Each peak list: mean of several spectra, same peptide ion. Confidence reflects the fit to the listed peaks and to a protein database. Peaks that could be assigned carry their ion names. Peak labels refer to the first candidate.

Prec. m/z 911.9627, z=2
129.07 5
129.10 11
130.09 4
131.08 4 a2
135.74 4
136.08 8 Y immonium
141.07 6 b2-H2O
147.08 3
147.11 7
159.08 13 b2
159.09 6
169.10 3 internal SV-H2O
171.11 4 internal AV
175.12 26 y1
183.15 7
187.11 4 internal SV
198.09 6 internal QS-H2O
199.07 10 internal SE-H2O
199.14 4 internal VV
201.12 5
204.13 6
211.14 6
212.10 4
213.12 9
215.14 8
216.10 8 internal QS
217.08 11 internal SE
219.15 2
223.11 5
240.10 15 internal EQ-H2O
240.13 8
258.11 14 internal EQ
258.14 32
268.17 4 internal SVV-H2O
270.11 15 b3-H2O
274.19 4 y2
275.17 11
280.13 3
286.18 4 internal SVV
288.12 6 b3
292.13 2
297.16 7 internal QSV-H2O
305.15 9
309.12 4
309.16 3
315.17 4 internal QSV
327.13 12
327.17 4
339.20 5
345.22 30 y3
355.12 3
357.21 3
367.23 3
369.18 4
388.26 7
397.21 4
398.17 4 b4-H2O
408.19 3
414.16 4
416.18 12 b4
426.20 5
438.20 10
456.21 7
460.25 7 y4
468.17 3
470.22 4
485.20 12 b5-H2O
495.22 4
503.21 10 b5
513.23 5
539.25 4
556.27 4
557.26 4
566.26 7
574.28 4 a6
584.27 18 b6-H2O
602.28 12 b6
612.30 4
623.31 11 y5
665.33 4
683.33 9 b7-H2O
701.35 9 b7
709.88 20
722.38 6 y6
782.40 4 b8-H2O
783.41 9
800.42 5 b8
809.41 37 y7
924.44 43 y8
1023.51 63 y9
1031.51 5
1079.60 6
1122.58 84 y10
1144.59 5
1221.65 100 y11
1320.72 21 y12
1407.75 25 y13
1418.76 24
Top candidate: ASEQSVVVVDSVYDAVR - 0.99
Formula: C78H127N21O29 | Matched intensity: 67% | Bonds covered: 15 of 16 | Protein: Bifunctional aldehyde-alcohol dehydrogenase AdhE (adhE, P0A9Q7) | Organism: Escherichia coli

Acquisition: Sample species: Escherichia coli. How were the ions fragmented? By HCD.